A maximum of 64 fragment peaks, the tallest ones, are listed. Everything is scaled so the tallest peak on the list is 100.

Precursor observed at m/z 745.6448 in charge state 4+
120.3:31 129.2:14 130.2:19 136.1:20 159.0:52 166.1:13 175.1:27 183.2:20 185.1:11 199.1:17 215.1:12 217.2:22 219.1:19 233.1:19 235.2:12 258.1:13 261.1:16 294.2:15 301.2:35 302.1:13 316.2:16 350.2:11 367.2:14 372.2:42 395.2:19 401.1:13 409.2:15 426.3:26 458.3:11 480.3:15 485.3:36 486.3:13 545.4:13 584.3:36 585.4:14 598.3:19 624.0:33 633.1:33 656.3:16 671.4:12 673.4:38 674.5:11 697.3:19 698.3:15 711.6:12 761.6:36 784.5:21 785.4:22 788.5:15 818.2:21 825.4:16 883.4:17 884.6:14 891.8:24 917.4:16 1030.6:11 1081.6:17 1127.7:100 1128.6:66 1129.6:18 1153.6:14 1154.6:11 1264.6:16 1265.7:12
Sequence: YHALIEGVSEVFITGVHPIEDQSVALR
Confidence: confident
Modified residues: none; Chemical formula: C135H211N35O41; Monoisotopic mass: 2978.5502 Da; Mass error: -0.0 ppm; Explained intensity: 50%; Bonds covered: 17 of 26; Source protein: ATP/GTP-binding integral membrane protein (MSMEG_2788, A0QW31); Location: 262-288; Organism: Mycolicibacterium smegmatis; Observed mass: 2978.550 Da
Fragment matches:
| m/z | ion |
|---|---|
| 175.1 | y1 |
| 458.3 | y4 |
| 545.4 | y5 |
| 673.4 | y6 |
| 788.5 | y7 |
| 917.4 | y8 |
| 1030.6 | y9 |
| 1127.7 | y10 |
| 1264.6 | y11 |
| 633.1 | y11^2 |
| 761.6 | y14^2 |
| 818.2 | y15^2 |
| 891.8 | y16^2 |
| 301.2 | b2 |
| 372.2 | b3 |
| 485.3 | b4 |
| 598.3 | b5 |
| 784.5 | b7 |
| 1081.6 | b10-H2O |
| 120.3 | F immonium |
| 136.1 | Y immonium |
| 486.3 | b4 13C |
| 674.5 | y6 13C |
| 1128.6 | y10 13C |
| 1265.7 | y11 13C |

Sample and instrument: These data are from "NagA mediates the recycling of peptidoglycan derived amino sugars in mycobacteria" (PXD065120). Sample: Mycolicibacterium smegmatis. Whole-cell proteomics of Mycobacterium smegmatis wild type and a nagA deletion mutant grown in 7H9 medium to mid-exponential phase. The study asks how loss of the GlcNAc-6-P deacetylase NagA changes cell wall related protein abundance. Sample details: material: whole cells; medium: Middlebrook 7H9; time: mid-exponential phase (OD600 0.8); genotype: wild type. Digested with trypsin. Acquired on Orbitrap Fusion. The fragment scans are low resolution (about ±0.5 m/z).